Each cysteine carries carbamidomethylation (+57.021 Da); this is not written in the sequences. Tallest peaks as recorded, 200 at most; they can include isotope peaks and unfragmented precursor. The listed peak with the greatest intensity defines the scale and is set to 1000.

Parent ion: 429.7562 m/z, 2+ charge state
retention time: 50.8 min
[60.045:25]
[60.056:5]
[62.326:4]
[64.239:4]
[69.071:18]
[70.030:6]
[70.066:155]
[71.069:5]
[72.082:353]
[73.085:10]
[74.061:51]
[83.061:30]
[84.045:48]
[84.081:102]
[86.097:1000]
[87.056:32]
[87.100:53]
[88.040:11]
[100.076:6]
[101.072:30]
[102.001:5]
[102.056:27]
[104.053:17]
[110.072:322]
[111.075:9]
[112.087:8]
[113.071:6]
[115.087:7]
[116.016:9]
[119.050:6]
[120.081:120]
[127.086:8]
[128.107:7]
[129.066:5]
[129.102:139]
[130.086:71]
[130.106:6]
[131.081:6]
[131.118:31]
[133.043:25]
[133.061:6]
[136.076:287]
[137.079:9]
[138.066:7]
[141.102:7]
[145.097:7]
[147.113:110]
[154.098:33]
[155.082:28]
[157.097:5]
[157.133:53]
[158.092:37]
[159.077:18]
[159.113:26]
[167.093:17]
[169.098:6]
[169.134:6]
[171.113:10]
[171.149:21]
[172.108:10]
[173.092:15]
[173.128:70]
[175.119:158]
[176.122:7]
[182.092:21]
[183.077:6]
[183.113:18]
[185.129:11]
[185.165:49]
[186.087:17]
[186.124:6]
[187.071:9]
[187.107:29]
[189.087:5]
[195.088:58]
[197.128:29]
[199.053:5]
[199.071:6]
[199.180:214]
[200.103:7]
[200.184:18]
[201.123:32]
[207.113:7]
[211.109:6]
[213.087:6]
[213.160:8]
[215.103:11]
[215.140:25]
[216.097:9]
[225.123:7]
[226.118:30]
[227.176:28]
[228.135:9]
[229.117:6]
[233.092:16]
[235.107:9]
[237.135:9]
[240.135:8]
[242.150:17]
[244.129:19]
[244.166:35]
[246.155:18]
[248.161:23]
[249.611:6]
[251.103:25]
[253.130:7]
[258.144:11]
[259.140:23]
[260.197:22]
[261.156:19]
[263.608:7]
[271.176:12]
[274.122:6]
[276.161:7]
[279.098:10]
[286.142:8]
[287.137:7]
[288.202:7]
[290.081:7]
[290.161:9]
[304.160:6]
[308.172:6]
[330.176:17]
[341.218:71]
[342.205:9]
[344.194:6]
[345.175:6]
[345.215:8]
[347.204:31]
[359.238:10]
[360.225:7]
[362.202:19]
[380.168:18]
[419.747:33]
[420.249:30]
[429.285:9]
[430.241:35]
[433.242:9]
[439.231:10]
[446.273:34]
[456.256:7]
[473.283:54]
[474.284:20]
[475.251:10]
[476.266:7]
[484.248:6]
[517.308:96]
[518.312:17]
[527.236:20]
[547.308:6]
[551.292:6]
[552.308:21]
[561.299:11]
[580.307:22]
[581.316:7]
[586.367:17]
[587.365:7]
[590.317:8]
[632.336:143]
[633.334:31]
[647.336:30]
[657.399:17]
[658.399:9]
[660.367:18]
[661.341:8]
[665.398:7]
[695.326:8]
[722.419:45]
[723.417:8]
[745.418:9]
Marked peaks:
ion	m/z
y1 +R	175.119
y3 +AT	347.204
y4 +V	446.273
y5 +A	517.308
y6 +D	632.336
y7 +I	745.418
b2 +II	227.176
b3 +D	342.205
y1-17	158.092
y2-17	259.140
y3-17	330.176
a2	199.180
AT-28 internal	145.097
AT-18 internal	155.082
DA-28 internal	159.077
AV internal	171.113
AT internal	173.092
DA internal	187.071
ID-28 internal	201.123
ID internal	229.117
AVA internal	242.150
DAV internal	286.142
imm V	72.082
imm T	74.061
imm L/I	86.097
imm D	88.040
imm R-17	112.087
imm V isotope	73.085
imm L/I isotope	87.100
y1 isotope	176.122
a2 isotope	200.184
y5 isotope	518.312
y6 isotope	633.334
Peptide: IIDAVATR (98%)
Formula: C37H67N11O12
Theoretical neutral mass: 857.4971 Da
Precursor error: +0.9 ppm
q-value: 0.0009
Precursor neutral mass: 857.498 Da
Residues the ladder does not order: A6-T7

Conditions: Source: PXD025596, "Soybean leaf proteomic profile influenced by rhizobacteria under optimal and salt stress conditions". This sample is of Glycine max origin. Conditions of this sample: material: leaf; setting: growth chamber, vermiculite; time: 28 days after planting. Digest: trypsin. The spectra were recorded on Q Exactive HF.